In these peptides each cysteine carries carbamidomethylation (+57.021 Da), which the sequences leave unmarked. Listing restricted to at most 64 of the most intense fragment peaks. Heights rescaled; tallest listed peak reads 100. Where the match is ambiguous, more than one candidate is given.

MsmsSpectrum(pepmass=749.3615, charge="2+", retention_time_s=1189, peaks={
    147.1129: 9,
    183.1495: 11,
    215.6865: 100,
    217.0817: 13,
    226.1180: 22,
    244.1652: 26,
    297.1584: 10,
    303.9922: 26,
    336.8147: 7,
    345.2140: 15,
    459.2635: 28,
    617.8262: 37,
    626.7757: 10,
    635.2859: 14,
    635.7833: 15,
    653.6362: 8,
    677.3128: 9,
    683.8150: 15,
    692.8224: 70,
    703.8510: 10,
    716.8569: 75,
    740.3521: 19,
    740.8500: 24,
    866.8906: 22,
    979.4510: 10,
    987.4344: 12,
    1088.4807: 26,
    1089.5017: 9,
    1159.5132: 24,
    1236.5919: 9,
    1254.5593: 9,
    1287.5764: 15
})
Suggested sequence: LPQATSSHSEDTPK [secure, 99%]
Calculated monoisotopic mass: 1496.7107 Da
Bonds covered: 8 of 13
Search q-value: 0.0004
Protein match: Death domain-associated protein 6 (DAXX, Q1RMS3)
Protein positions: 397-410
Taxon: Bos taurus
Precursor neutral mass: 1496.708 Da
Residues whose order the peaks leave open: S6-D11
Peak labels:
ion	m/z
y1+	147.1129
a2+	183.1495
SE internal	217.0817
PQ internal	226.1180
y2+	244.1652
y3+	345.2140
y12-H2O++	635.2859
y12-NH3++	635.7833
y13-H2O++	683.8150
y13++	692.8224
p-H2O++	740.3521
p-NH3++	740.8500
y9+	987.4344
y10+	1088.4807
y11+	1159.5132
b12+	1254.5593
y12+	1287.5764

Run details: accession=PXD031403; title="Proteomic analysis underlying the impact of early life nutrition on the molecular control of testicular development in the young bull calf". The sample is from Bos taurus. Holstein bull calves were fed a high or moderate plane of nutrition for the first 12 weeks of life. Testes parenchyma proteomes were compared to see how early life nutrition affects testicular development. Digestion enzyme: trypsin. Instrument: Q Exactive, HCD.